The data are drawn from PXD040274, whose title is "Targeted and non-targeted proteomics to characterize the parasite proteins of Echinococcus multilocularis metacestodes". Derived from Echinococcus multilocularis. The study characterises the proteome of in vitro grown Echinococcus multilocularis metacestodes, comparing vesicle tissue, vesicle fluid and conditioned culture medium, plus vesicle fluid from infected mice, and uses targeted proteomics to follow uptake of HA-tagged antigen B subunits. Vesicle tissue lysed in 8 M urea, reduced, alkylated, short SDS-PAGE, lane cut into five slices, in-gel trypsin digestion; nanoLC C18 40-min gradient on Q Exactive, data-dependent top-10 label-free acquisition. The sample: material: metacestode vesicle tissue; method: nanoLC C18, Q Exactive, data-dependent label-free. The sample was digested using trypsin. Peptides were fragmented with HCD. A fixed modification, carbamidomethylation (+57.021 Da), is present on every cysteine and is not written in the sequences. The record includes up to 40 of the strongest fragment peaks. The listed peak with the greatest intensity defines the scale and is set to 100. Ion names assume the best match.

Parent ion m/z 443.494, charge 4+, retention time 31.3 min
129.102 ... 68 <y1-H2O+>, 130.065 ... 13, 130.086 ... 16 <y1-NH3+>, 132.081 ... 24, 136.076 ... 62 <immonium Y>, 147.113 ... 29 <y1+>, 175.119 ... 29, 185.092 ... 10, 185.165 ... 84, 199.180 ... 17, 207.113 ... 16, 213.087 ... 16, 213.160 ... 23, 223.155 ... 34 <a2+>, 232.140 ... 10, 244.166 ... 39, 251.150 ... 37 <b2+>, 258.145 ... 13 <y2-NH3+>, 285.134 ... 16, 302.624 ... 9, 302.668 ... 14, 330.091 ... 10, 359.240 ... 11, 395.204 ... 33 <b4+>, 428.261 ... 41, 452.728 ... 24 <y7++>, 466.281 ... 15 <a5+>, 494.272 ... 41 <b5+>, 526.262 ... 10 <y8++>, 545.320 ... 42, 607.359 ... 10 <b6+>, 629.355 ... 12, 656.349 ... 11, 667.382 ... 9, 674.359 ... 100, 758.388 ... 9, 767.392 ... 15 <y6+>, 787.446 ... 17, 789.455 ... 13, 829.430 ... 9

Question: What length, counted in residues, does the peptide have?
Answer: 15 amino acid residues.

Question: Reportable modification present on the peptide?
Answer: No modifications to list.

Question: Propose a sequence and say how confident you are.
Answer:
#1 HISGVILFHETVYQK, 0.99
Likely also present: VIEWALR [z=2] - 175.119 is y1+; 213.160 is b2+; 359.240 is y3+; 545.320 is y4+; 674.359 is y5+; 787.446 is y6+